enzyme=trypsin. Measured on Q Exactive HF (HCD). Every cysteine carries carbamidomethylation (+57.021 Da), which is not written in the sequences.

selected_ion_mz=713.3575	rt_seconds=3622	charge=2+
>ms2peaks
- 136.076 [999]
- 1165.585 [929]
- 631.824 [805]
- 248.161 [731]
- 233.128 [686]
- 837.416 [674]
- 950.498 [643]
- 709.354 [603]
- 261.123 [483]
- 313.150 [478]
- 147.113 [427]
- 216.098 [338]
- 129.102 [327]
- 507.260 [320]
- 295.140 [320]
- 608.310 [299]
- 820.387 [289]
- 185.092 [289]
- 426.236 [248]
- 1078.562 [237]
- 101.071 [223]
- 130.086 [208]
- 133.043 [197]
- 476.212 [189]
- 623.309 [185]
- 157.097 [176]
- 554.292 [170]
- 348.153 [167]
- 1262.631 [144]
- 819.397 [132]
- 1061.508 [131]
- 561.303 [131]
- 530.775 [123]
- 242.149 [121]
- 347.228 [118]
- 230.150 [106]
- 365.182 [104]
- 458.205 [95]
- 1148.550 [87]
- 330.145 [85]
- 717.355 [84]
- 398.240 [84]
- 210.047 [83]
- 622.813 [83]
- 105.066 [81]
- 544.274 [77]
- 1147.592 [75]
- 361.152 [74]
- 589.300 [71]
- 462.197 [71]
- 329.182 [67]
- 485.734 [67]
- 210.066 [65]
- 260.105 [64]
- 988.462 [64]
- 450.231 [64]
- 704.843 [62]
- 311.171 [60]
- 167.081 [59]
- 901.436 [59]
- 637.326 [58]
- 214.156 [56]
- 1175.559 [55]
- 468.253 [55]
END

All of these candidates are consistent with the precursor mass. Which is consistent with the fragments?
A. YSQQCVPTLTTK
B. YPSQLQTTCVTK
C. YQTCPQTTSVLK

B, namely YPSQLQTTCVTK.

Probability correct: 0.99
Peaks accounted for: y1 at 147.113 | y2 at 248.161 | y3 at 347.228 | y4 at 507.260 | y5 at 608.310 | y6 at 709.354 | y7 at 837.416 | y8 at 950.498 | y9 at 1078.562 | y10 at 1165.585 | y11 at 1262.631 | y11^2 at 631.824 | b2 at 261.123 | b3 at 348.153 | b4 at 476.212 | b5 at 589.300 | b6 at 717.355 | y1-18 at 129.102 | y1-17 at 130.086 | y2-18 at 230.150 | y7-18 at 819.397 | y7-17 at 820.387 | y9-18^2 at 530.775 | y10-18 at 1147.592 | y10-17 at 1148.550 | y11-18^2 at 622.813 | y11-17^2 at 623.309 | b3-18 at 330.145 | b4-18 at 458.205 | b8-18 at 901.436 | a2 at 233.128 | a5 at 561.303 | precursor-17^2 at 704.843 | int(PS-28) at 157.097 | int(PS-18) at 167.081 | int(PS) at 185.092 | int(QL-28) at 214.156 | int(SQ) at 216.098 | int(QL) at 242.149 | int(CV) at 260.105 | int(PSQ-18) at 295.140 | int(SQL-18) at 311.171 | int(PSQ) at 313.150 | int(SQL) at 329.182 | int(TCV) at 361.152 | int(PSQL) at 426.236 | int(PSQLQ) at 554.292 | imm. Q at 101.071 | imm. C(cam) at 133.043 | imm. Y at 136.076